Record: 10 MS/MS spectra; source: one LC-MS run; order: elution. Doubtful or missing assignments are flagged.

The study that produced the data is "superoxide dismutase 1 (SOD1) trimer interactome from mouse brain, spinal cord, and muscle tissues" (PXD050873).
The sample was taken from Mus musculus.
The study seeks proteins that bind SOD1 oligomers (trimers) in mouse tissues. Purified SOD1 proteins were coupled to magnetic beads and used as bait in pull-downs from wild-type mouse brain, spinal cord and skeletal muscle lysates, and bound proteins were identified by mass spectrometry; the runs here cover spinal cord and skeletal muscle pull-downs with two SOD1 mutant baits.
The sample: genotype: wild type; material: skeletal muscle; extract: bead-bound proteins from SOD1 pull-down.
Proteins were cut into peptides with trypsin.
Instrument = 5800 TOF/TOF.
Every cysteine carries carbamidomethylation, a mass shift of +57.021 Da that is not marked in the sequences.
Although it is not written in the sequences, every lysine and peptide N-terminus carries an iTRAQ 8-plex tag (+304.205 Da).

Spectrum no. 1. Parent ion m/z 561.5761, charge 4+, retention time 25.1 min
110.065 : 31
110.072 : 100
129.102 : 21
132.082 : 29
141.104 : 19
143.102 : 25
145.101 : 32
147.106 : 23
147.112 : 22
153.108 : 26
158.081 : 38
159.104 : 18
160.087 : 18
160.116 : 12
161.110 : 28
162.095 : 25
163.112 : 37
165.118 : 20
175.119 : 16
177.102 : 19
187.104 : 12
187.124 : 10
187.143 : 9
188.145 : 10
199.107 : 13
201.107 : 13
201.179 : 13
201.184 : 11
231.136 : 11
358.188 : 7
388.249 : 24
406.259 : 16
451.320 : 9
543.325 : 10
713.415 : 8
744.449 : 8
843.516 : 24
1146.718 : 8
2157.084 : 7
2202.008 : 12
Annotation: {"imm(H)": 110.072, "b1": 406.259, "y1": 451.320, "b2": 543.325, "y3": 713.415}
Candidate sequences:
#1 THPETLDKFDK (confidence 0.50)
#2 anything else (confidence 0.50)

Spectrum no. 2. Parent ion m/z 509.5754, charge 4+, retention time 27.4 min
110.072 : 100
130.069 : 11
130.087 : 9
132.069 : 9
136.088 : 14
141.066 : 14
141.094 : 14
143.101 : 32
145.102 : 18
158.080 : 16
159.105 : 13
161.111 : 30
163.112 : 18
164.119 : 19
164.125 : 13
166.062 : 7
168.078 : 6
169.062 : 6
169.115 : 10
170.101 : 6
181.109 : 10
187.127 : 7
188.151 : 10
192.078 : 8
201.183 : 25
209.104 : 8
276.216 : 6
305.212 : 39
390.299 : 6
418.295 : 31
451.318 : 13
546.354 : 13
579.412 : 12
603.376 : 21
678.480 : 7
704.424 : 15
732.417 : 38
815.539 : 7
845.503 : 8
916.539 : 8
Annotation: {"imm(H)": 110.072, "whole tag": 305.212, "a1": 390.299, "b1": 418.295, "y1": 451.318, "b2": 546.354, "b3": 603.376, "a4": 704.424, "b4": 732.417, "b5": 845.503, "b6": 916.539}
Candidate sequences:
#1 LQGEIAHVKK (confidence 0.99)

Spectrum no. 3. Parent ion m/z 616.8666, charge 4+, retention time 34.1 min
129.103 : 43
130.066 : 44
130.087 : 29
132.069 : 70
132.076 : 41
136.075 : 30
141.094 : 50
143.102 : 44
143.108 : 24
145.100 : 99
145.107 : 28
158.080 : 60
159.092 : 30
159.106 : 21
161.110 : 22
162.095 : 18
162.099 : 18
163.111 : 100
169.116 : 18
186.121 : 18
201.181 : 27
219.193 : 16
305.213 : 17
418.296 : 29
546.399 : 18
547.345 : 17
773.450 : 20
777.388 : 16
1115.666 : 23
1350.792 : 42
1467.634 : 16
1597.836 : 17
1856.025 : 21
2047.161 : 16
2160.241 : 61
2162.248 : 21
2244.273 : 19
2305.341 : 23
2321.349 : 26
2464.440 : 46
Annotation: {"whole tag": 305.213, "b1": 418.296, "b4++": 547.345, "b6": 1350.792, "y10-NH3": 1597.836, "y11": 2047.161, "precursor": 2464.440}
Candidate sequences:
#1 LKENQEFVNFRK (confidence 0.90)

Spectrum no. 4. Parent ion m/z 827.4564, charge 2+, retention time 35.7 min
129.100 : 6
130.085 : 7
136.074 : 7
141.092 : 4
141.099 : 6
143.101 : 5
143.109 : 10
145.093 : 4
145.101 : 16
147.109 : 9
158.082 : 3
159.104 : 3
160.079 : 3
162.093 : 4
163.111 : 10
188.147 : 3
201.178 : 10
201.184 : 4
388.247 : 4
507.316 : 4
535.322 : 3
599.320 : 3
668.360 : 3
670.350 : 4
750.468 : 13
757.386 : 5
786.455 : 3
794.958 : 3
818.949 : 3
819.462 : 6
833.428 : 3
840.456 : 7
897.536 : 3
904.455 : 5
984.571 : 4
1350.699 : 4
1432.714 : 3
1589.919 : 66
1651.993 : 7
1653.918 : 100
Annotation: {"b2-CH4SO": 535.322, "b2": 599.320, "b3": 670.350, "y4": 750.468, "b4": 757.386, "precursor-NH3++": 818.949, "b5-CH4SO": 840.456, "y5": 897.536, "b5": 904.455, "y6": 984.571, "precursor": 1653.918}
Candidate sequences:
#1 M[Oxidation]FASFPTTK (confidence 0.90)

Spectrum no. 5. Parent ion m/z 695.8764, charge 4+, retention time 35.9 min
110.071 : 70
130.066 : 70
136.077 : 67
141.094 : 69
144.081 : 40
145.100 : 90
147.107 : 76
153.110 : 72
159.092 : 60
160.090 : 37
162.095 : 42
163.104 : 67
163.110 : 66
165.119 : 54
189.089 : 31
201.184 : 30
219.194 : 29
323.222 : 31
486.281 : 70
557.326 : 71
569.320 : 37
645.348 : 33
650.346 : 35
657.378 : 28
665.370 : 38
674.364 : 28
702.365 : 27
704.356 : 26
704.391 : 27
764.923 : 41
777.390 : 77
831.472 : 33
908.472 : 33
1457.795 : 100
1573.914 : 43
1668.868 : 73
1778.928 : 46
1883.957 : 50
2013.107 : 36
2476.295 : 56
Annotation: none
Candidate sequences: no peptide assigned

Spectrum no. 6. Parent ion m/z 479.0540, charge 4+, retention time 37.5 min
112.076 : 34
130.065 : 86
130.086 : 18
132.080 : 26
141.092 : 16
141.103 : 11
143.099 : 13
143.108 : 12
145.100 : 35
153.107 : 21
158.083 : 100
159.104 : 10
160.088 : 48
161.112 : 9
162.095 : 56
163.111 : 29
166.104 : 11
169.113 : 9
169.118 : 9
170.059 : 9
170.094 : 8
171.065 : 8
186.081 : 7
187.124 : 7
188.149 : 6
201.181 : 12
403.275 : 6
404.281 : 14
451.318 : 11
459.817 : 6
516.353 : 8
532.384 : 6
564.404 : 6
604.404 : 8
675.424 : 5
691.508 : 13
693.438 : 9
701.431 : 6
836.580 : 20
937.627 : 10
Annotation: {"b1": 404.281, "y1": 451.318, "y2": 564.404, "y3": 693.438, "b2": 836.580, "b3": 937.627}
Candidate sequences:
#1 VKTPWELK (confidence 0.90)

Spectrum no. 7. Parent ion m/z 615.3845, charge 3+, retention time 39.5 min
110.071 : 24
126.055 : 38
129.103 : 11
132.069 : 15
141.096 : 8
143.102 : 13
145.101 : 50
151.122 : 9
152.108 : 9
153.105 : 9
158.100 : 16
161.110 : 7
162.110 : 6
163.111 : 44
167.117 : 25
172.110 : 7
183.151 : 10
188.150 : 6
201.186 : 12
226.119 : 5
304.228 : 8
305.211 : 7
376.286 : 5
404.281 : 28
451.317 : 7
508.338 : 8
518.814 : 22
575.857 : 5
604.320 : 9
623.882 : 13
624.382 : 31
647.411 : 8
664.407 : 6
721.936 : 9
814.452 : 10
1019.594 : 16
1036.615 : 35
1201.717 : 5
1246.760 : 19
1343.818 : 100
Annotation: {"whole tag": 305.211, "a1": 376.286, "b1": 404.281, "y1": 451.317, "y6++": 518.814, "y8++": 623.882, "y3-NH3": 647.411, "y6-NH3": 1019.594, "y6": 1036.615, "y8": 1246.760, "y9": 1343.818}
Candidate sequences:
#1 VPPPLPQFGRK (confidence 0.98)

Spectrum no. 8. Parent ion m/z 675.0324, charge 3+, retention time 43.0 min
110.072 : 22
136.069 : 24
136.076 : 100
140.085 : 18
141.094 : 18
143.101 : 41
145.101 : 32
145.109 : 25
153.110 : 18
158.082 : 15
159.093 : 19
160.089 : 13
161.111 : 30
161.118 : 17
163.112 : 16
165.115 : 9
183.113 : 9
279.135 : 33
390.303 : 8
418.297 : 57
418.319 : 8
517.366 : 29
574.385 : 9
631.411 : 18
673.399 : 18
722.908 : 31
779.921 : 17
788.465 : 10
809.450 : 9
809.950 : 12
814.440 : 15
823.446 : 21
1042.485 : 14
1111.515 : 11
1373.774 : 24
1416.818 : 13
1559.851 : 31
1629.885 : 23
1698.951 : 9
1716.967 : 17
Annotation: none
Candidate sequences: no peptide assigned

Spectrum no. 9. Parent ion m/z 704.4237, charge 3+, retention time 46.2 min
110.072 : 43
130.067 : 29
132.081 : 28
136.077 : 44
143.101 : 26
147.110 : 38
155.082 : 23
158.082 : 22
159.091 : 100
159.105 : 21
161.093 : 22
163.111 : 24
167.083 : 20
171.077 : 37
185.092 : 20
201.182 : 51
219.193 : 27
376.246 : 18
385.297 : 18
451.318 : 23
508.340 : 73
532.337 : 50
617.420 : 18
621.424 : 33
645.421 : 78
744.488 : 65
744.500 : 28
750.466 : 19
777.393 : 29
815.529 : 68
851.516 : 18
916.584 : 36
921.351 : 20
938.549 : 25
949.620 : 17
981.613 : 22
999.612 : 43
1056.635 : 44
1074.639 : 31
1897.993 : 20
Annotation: {"b1": 376.246, "y1": 451.318, "y2": 508.340, "b3": 532.337, "y3": 621.424, "b4": 645.421, "b5": 744.488, "y4": 750.466, "b6": 815.529, "y5": 851.516, "b7": 916.584, "y6": 938.549, "b8-H2O": 999.612, "b9-H2O": 1056.635, "b9": 1074.639}
Candidate sequences:
#1 AVGIVATTGVSTEIGK (confidence 0.99)

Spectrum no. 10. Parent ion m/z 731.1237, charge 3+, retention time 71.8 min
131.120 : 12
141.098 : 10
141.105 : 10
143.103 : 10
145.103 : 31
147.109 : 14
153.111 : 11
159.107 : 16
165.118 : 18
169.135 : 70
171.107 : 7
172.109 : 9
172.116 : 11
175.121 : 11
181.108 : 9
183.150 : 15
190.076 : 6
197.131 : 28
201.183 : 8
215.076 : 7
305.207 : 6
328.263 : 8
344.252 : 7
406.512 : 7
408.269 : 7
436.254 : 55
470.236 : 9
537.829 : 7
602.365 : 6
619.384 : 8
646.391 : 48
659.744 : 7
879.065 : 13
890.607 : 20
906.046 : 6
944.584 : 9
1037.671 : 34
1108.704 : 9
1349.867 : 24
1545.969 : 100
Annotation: {"y1": 175.121, "b1": 436.254, "b3": 646.391, "y5": 890.607, "y6": 1037.671, "y7": 1108.704, "y9": 1349.867, "y11": 1545.969}
Candidate sequences:
#1 MPIPVIQAFGILKR (confidence 0.99)